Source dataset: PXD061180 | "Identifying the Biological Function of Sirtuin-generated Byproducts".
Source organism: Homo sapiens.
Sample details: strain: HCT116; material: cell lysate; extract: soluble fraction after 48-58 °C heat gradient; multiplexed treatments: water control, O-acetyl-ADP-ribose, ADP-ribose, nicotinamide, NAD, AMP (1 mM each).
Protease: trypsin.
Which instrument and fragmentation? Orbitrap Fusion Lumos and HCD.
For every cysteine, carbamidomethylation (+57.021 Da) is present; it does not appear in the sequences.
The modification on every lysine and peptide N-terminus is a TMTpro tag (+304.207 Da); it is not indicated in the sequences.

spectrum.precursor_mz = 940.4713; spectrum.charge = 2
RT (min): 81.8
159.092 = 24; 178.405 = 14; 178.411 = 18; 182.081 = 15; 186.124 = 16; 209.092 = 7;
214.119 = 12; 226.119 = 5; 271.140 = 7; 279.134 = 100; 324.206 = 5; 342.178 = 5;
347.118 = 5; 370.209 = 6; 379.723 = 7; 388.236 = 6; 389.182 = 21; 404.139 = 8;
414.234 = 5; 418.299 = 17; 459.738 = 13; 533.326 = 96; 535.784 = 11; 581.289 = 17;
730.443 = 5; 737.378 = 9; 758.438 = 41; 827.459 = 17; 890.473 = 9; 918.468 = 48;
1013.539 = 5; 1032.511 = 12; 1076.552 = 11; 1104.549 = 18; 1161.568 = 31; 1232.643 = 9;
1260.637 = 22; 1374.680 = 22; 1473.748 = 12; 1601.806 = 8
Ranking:
- LDPQCWGVNVQPY: 99%
PTMs: only the fixed ones
Molecular formula: C79[13C]7H127N19[15N]2O24S
Calculated mass: 1878.9259 Da
Error: +1.1 ppm
Intensity explained: 80%
Bonds covered: 11 of 12
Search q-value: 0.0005
Taxon: Homo sapiens
Measured neutral mass: 1878.928 Da
Specificity: one end was not made by the enzyme
Order taken from the database: P3-Q4
Peak identities: 159.092 is imm. W | 182.081 is y1 | 186.124 is int. VN-CO | 214.119 is int. VN | 226.119 is int. PQ | 271.140 is int. GVN | 279.134 is y2 | 342.178 is int. NVQ | 347.118 is int. CW | 370.209 is int. GVNV | 389.182 is y3-H2O | 404.139 is int. CWG | 418.299 is b1 | 533.326 is b2 | 730.443 is a4 | 758.438 is b4 | 890.473 is a5 | 918.468 is b5 | 1076.552 is a6 | 1104.549 is b6 | 1161.568 is b7 | 1232.643 is a8 | 1260.637 is b8 | 1374.680 is b9 | 1473.748 is b10 | 1601.806 is b11